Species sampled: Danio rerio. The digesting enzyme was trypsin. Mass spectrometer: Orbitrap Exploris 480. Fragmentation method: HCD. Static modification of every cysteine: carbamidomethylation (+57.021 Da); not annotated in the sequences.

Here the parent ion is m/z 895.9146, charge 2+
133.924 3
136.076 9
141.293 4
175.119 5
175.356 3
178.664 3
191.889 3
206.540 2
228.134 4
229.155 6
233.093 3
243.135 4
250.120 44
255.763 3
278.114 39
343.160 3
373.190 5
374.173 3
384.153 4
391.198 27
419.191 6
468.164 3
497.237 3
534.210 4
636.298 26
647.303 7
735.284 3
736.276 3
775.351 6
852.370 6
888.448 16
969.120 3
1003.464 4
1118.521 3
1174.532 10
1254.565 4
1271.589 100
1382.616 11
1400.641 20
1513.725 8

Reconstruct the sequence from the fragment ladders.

The precursor sits at m/z 895.9146 with charge 2+, so the neutral mass is 1789.815 Da.

The y series goes from the C-terminus, and its starting value is water plus a proton (19.018):
y1 175.119: +156.101 = R
y3 419.191: +244.072 = possibly D + E, or M(+15.99) + P
y4 534.210: +115.019 = D
y5 647.303: +113.093 = L/I
y6 775.351: +128.048 = Q
y7 888.448: +113.097 = L/I
y8 1003.464: +115.016 = D
y10 1174.532: +171.068 = possibly G + N
y11 1271.589: +97.057 = P
y12 1400.641: +129.052 = E
y13 1513.725: +113.084 = L/I
MH+ exceeds the last y ion by 277.10, corresponding to possibly N + Y

For the b series, read from the N-terminus and start from a proton (1.007):
b2 278.114: +277.107 = possibly N + Y
b3 391.198: +113.084 = L/I

That gives <277.107>LEP<171.068>DLQLD<244.072>R; these steps do not settle the rest. L = Leu or Ile.

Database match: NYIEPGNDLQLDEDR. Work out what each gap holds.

- NY: calculated 277.106, observed 277.107
- GN: calculated 171.064, observed 171.068
- ED: calculated 244.070, observed 244.072
The whole peptide comes to 1789.812 Da, against 1789.815 measured.

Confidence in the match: 0.99
Peak annotations:
| m/z | ion |
|---|---|
| 1271.589 | y11 |
| 250.120 | a2 |
| 278.114 | b2 |
| 391.198 | b3 |
| 636.298 | y11^2+ |
| 1400.641 | y12 |
| 888.448 | y7 |
| 1382.616 | y12-H2O |
| 1174.532 | y10 |
| 136.076 | Y immonium |
| 1513.725 | y13 |
| 647.303 | y5 |
| 419.191 | y3 |
| 775.351 | y6 |
| 175.119 | y1 |
| 373.190 | b3-H2O |
| 243.135 | internal-IE |
| 1254.565 | y11-NH3 |
| 384.153 | internal-PGND |
| 534.210 | y4 |
| 1003.464 | y8 |
| 374.173 | b3-NH3 |
| 497.237 | internal-PGNDL |
| 343.160 | internal-NDL |